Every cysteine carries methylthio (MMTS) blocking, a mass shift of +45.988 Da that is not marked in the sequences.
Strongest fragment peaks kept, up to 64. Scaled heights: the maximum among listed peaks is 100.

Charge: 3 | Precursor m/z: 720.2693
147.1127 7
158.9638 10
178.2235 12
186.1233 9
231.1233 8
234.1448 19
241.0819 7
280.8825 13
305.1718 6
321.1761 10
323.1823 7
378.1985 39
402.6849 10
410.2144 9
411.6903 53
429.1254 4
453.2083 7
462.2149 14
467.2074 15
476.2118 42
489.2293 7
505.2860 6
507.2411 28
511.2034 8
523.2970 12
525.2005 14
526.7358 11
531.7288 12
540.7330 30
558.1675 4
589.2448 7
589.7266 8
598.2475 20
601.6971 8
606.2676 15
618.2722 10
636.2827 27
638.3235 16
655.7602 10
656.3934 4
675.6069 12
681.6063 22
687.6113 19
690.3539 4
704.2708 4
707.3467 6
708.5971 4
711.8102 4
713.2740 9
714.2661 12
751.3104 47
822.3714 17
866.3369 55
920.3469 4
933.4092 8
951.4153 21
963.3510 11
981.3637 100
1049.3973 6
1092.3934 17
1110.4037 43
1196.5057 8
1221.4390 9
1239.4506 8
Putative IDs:
- GKHSLDS(ph)DEEDDDEEGSSK 99%
PTMs: phosphorylation on S7; Formula: C80H124N23O45P; Share of listed intensity explained: 77%; Cleavages seen: 16 of 18; Organism: Mus musculus; Observed mass: 2157.786 Da; Residues whose order the peaks leave open: G1-K2, S7-D8
Assigned peaks:
147.1127  y1
186.1233  b2
234.1448  y2
305.1718  b3-H2O
321.1761  y3
323.1823  b3
378.1985  y4
410.2144  b4
411.6903  b8-H3PO4++
453.2083  internal HSLD
476.2118  b9-H3PO4++
489.2293  y5-H2O
505.2860  b5-H2O
507.2411  y5
523.2970  b5
525.2005  b9++
540.7330  b10-H3PO4++
589.7266  b10++
598.2475  b11-H3PO4++
618.2722  y6-H2O
636.2827  y6
638.3235  b6
655.7602  b12-H3PO4++
687.6113  precursor-H3PO4+++
707.3467  b7-H3PO4
713.2740  b13-H3PO4++
714.2661  precursor-H2O+++
751.3104  y7
822.3714  b8-H3PO4
866.3369  y8
920.3469  b8
951.4153  b9-H3PO4
963.3510  y9-H2O
981.3637  y9
1049.3973  b9
1092.3934  y10-H2O
1110.4037  y10
1221.4390  y11-H2O
1239.4506  y11

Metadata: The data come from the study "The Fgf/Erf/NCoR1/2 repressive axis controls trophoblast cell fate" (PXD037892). Organism(s): Mus musculus. The protein sample was treated with trypsin for digestion. Frag. method: HCD.